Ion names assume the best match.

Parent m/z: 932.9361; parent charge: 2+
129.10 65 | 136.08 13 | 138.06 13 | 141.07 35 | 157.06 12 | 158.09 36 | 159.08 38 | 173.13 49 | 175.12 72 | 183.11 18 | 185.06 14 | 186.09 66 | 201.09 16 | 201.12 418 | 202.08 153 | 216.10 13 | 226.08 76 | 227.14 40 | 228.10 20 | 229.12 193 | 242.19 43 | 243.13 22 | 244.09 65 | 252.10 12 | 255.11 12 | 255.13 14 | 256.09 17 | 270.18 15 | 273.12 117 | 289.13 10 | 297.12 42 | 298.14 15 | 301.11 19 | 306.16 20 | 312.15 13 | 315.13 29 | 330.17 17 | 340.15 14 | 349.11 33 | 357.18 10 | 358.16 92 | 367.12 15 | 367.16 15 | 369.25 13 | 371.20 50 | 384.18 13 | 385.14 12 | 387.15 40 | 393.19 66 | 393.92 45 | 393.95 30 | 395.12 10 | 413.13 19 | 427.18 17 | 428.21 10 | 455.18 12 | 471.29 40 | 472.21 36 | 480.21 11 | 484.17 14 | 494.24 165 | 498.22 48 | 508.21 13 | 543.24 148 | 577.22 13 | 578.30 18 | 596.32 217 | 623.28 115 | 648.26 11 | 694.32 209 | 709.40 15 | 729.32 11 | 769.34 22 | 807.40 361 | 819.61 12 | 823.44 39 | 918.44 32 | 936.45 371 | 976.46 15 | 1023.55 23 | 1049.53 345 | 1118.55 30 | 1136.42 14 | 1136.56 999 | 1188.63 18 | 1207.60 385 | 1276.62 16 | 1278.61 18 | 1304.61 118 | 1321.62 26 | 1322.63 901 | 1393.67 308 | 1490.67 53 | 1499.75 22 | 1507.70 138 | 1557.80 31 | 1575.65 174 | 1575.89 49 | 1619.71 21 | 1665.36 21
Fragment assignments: 175.12: y1 +R, 306.16: y2 +M, 393.19: y3 +S, 494.24: y4 +T, 623.28: y5 +E, 694.32: y6 +A, 807.40: y7 +L, 936.45: y8 +E, 1049.53: y9 +L, 1136.56: y10 +S, 1207.60: y11 +A, 1322.63: y12 +N[Deamidated], 1393.67: y13 +A, 1507.70: y14 +N, 229.12: b2 +DL, 358.16: b3 +E, 472.21: b4 +N, 543.24: b5 +A, 158.09: y1-NH3, 289.13: y2-NH3, 918.44: y8-H2O, 1118.55: y10-H2O, 1304.61: y12-H2O, 1490.67: y14-NH3, 1619.71: y15-NH3, 340.15: b3-H2O, 455.18: b4-NH3, 201.12: a2, 330.17: a3, 141.07: internal AS-H2O, 159.08: internal AS, 186.09: internal NA, 201.09: internal AE, 216.10: internal EN-CO, 226.08: internal EN-H2O, 243.13: internal LE, 244.09: internal EN, 297.12: internal ENA-H2O, 301.11: internal NAN[Deamidated], 315.13: internal ENA, 357.18: internal LEN, 428.21: internal LENA
Ranking:
#1 DLENAN[Deamidated]ASLELAETSMR: very strong, 99%
Modified residues: deamidation on N6 | Chemical formula: C75H125N21O32S | Calculated mass: 1863.8520 Da | Order not fixed by the main ion series: D1-L2

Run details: The sample comes from Schistosoma mansoni. Protease used: trypsin.